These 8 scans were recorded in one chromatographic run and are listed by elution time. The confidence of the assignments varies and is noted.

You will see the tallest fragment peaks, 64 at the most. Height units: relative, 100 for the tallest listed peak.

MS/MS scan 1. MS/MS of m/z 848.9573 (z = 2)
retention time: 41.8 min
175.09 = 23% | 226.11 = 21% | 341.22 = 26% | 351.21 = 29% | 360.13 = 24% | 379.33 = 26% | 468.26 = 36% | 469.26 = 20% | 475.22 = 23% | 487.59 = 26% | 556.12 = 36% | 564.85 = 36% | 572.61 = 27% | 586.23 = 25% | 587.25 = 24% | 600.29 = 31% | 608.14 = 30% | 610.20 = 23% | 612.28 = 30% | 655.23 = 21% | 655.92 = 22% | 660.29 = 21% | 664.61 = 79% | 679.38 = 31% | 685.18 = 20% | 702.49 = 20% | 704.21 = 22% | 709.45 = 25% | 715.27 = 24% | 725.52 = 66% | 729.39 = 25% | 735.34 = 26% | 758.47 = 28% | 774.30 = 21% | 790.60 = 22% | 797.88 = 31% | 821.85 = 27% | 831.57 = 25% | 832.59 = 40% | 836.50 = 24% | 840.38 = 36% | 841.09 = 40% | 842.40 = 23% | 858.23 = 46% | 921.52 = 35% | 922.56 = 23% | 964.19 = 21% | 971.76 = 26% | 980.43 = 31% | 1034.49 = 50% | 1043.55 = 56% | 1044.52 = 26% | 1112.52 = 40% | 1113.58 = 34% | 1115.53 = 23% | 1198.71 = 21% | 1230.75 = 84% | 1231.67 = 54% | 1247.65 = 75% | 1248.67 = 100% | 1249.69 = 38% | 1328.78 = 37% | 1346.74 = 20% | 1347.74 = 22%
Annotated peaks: y1 +R = 175.09; y3 +GK = 360.13; y4 +D = 475.22; y7 +LGE = 774.30; y10 +GLV = 1043.55; y12 +GF = 1247.65; y13 +V = 1346.74; b3 +VNH = 351.21; y5-H2O = 586.23; y15-H2O++ = 790.60; precursor-H2O++ = 840.38; y10 isotope = 1044.52
Top hit: VNHVGFGLVLGEDGKR (confidence 90%)
Backbone bonds with an ion: 7 of 15; Observed mass: 1695.900 Da

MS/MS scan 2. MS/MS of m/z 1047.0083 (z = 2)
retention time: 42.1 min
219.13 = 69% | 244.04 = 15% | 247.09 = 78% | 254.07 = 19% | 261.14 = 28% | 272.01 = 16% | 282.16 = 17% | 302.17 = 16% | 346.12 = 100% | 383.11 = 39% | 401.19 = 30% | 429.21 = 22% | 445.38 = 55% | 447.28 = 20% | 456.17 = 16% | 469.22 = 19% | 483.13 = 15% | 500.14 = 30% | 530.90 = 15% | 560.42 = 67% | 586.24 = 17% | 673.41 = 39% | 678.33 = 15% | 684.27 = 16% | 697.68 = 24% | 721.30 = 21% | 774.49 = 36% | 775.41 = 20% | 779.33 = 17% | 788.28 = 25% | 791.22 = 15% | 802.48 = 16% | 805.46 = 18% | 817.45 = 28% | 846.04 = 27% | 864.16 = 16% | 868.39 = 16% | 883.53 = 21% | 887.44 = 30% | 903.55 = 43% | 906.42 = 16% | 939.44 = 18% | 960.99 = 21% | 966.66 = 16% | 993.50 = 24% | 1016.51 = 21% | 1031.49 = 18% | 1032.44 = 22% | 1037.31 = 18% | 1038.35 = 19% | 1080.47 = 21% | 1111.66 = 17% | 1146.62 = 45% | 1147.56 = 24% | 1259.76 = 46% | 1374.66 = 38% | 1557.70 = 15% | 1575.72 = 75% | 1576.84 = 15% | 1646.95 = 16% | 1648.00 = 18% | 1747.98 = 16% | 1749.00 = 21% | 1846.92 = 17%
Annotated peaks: y2 +NK = 261.14; y4 +AL = 445.38; y5 +D = 560.42; y6 +I = 673.41; y7 +T = 774.49; y8 +E = 903.55; y9 +E = 1032.44; y10 +N = 1146.62; y11 +L = 1259.76; y12 +D = 1374.66; y14 +SN = 1575.72; y15 +A = 1646.95; y16 +T = 1747.98; y17 +V = 1846.92; b2 +M(+15.99)V = 247.09; b3 +V = 346.12; b4 +T = 447.28; y14-H2O = 1557.70; b4-H2O = 429.21; b5-H2O = 500.14; b8-NH3 = 817.45; a2 = 219.13; precursor-H2O++ = 1038.35; y7 isotope = 775.41; y10 isotope = 1147.56; y14 isotope = 1576.84; y15 isotope = 1648.00; y16 isotope = 1749.00
Top hit: M(+15.99)VVTASNDLNEETIDALNK (confidence 99%)
Backbone bonds with an ion: 14 of 18; Observed mass: 2092.002 Da

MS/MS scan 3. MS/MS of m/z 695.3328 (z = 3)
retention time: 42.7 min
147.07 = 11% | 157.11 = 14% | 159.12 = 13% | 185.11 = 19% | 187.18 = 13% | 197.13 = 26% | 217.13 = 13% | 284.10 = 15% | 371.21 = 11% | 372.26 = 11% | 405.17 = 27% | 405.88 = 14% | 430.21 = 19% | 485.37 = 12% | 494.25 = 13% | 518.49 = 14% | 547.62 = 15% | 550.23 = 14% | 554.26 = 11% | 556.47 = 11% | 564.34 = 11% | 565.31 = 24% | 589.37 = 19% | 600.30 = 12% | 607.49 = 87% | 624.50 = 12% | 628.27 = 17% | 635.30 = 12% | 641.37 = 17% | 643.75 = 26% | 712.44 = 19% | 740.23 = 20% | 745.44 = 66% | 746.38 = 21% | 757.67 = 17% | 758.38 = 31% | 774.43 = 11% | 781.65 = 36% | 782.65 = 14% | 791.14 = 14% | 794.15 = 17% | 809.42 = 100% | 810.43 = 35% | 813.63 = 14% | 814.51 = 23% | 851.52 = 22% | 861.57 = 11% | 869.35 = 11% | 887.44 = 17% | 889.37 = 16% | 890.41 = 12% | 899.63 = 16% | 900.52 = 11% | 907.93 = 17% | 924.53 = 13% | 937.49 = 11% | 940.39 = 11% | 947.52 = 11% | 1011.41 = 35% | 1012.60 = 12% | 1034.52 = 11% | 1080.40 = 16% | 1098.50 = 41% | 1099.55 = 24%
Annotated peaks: y1 +K = 147.07; y4 +M(+15.99)EA = 494.25; y5 +A = 565.31; y6 +F = 712.44; y7 +P = 809.42; y7++ = 405.17; y8 +D = 924.53; y9 +S = 1011.41; y10 +S = 1098.50; y10++ = 550.23; b2 +LA = 185.11; b6 = 485.37; b9 +SSV = 758.38; b10 +E = 887.44; b7-H2O = 554.26; b8-H2O = 641.37; a2 = 157.11; b18++ or b10-H2O = 869.35; y7 isotope = 810.43; y9 isotope = 1012.60; y10 isotope = 1099.55
Top hit: LAASAASSVEVSSDPFAM(+15.99)EAK (confidence 99%)
Backbone bonds with an ion: 12 of 20; Observed mass: 2082.977 Da

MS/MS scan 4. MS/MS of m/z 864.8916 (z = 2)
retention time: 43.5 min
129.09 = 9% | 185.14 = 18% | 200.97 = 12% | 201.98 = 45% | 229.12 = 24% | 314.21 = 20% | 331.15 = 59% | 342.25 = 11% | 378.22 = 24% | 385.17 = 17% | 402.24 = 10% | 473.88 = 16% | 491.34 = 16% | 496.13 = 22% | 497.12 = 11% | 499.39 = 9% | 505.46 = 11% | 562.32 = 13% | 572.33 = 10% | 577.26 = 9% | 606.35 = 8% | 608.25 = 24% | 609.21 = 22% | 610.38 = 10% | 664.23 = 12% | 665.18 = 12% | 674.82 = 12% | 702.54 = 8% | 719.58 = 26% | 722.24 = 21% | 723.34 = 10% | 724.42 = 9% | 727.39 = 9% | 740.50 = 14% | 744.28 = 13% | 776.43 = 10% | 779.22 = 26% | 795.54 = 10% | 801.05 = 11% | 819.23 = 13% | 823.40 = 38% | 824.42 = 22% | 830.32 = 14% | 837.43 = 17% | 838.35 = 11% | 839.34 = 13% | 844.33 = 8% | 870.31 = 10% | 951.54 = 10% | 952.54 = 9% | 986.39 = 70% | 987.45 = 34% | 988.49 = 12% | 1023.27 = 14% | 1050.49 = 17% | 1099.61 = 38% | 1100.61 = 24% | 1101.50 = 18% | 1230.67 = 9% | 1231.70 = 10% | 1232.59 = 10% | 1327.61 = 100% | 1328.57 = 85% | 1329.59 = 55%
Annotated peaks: y3 +C(+57.02)AK = 378.22; y4 +I = 491.34; y5 +A = 562.32; y6 +C(+57.02) = 722.24; y7 +T = 823.40; y8 +Y = 986.39; y9 +L = 1099.61; y10 +M = 1230.67; y11 +P = 1327.61; b2 +SN = 201.98; b3 +E = 331.15; b4 +A = 402.24; y1-H2O = 129.09; b2-NH3 = 185.14; b4-NH3 = 385.17; y6 isotope = 723.34; y7 isotope = 824.42; y8 isotope = 987.45; y9 isotope = 1100.61; y11 isotope = 1328.57
Top hit: SNEAPMLYTC(+57.02)AIC(+57.02)AK (confidence 99%)
Backbone bonds with an ion: 11 of 14; Protein's organism: Arabidopsis thaliana; Observed mass: 1727.769 Da

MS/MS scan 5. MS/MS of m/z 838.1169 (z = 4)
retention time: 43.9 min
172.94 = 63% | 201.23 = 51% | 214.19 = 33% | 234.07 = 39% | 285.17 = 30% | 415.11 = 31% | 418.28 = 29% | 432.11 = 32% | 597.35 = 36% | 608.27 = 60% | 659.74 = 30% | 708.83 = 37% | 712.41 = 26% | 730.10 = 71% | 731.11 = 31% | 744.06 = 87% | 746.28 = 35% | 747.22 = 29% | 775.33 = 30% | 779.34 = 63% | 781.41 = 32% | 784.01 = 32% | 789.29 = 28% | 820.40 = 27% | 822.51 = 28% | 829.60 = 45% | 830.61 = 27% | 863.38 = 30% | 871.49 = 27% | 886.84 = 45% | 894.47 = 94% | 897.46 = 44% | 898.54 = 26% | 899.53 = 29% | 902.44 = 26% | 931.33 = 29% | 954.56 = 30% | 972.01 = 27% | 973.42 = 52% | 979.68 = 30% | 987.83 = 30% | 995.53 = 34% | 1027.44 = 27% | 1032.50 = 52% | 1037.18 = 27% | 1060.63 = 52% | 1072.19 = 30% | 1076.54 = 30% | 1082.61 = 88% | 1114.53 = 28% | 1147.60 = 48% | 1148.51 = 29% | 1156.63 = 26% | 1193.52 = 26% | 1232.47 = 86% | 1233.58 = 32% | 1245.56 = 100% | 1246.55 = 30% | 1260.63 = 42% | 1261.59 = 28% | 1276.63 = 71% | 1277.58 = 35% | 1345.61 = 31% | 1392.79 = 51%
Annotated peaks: y2 +SK = 234.07; y4 +AI = 418.28; y7 +EEL = 789.29; y10 +DDG = 1076.54; y11 +A = 1147.60; y12 +E = 1276.63; b2 +SL = 201.23; b9 = 954.56; b11 +YD = 1232.47; b17++ = 931.33; b18++ or y27-H2O+++ = 987.83; b12 or b25++ = 1345.61; y11 isotope = 1148.51; b11 isotope = 1233.58; y12 isotope = 1277.58
Top hit: SLGLSDHDEYDLDGDNNNVEADDGEELAISK (confidence 90%)
Backbone bonds with an ion: 10 of 30; Observed mass: 3348.438 Da

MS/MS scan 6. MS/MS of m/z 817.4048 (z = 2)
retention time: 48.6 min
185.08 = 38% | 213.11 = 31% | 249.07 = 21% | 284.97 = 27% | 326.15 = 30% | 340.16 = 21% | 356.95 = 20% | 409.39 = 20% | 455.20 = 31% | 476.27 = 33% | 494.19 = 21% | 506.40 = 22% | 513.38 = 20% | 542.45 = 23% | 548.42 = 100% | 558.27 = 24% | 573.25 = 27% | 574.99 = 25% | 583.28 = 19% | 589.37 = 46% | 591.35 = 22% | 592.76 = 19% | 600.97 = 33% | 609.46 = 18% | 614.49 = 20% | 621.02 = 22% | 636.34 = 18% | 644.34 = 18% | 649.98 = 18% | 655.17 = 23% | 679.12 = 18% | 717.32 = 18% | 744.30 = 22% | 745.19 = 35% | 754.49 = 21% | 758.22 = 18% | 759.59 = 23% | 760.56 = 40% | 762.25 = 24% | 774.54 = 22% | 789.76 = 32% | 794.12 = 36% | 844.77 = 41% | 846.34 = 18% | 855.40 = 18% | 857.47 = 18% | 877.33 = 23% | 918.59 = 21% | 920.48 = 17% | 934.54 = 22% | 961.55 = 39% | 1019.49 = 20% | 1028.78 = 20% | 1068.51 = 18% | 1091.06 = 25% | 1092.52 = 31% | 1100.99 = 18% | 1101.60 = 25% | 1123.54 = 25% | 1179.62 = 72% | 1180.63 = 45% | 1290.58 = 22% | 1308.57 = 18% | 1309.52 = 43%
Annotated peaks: y4 = 476.27; y5 +L = 589.37; y7 +GI = 759.59; y9 +DS = 961.55; y10 +M = 1092.52; y11 +S = 1179.62; y12 +E = 1308.57; b2 +DP = 213.11; b3 +L = 326.15; b4 +E = 455.20; a2 = 185.08; y12++ or b6-H2O = 655.17; y11 isotope = 1180.63
Top hit: DPLESMDSGILVTEK (confidence 99%)
Backbone bonds with an ion: 8 of 14; Observed mass: 1632.795 Da

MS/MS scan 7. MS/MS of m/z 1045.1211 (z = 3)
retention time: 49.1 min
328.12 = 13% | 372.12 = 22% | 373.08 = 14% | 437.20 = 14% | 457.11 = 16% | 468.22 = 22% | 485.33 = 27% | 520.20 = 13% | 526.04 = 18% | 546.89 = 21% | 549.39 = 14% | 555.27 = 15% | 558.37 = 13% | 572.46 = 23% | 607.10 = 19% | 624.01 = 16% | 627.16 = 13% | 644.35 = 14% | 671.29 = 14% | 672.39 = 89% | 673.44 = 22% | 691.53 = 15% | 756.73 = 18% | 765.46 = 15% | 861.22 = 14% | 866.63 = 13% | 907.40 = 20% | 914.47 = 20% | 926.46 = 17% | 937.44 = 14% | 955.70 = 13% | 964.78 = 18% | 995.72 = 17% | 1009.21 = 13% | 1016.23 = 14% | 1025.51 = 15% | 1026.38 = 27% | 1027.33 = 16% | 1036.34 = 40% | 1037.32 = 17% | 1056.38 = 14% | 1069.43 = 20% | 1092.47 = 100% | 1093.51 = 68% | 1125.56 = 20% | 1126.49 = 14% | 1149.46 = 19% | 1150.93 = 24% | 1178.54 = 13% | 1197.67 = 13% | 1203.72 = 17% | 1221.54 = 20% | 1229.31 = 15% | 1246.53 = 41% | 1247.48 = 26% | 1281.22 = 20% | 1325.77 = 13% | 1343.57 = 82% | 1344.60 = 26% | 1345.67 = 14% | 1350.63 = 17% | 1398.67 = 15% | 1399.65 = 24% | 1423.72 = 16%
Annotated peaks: y9 = 907.40; y10 +E = 1036.34; y11 +L = 1149.46; y12 +P = 1246.53; y13 +P = 1343.57; y13++ = 672.39; y25++ = 1325.77; b23++ = 1229.31; b9-H2O = 926.46; b10-H2O = 1025.51; y10 isotope = 1037.32; y12 isotope = 1247.48; y13 isotope = 1344.60
Top hit: LGLSIDDDDVVEADADM(+15.99)PPLEDDADAEGSK (confidence 60%)
Observed mass: 3132.341 Da

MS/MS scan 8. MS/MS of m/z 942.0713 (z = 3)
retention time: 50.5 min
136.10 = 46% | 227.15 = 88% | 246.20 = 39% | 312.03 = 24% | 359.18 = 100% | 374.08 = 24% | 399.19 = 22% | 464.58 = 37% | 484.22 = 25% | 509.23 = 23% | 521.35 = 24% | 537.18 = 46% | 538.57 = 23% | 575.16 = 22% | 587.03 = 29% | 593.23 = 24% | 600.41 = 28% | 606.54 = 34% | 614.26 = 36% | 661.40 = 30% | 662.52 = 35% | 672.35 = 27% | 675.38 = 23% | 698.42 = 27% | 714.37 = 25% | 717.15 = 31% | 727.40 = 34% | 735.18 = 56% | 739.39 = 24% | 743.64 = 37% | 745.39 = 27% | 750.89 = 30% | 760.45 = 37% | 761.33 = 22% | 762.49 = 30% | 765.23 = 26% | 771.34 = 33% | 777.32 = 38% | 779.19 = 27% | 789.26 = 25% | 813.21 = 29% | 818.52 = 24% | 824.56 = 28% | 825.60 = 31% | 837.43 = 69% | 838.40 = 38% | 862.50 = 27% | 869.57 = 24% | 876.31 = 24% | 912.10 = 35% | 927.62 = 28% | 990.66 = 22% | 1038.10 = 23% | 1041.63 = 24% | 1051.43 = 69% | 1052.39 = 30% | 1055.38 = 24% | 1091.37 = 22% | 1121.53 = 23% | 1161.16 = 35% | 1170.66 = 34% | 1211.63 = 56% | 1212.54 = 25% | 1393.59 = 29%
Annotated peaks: y5 = 593.23; y7 +DE = 837.43; y9 +TI = 1051.43; y10 +C(+57.02) = 1211.63; y10++ = 606.54; b2 +NM = 246.20; b6 = 714.37; b13++ = 743.64; imm(Y) = 136.10; y7 isotope = 838.40; y9 isotope = 1052.39; y10 isotope = 1212.54
Top hit: NMYAFSTTTYTGFQC(+57.02)TIDEETSEK (confidence 90%)
Backbone bonds with an ion: 7 of 23; Observed mass: 2823.192 Da

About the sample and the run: organism=Arabidopsis thaliana. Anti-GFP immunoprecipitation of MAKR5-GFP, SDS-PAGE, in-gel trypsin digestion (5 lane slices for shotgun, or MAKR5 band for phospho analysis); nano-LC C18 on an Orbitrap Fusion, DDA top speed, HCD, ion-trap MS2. The digesting enzyme was trypsin. The mass spectrometer was Orbitrap Fusion. The fragment scans are low resolution (about ±0.5 m/z).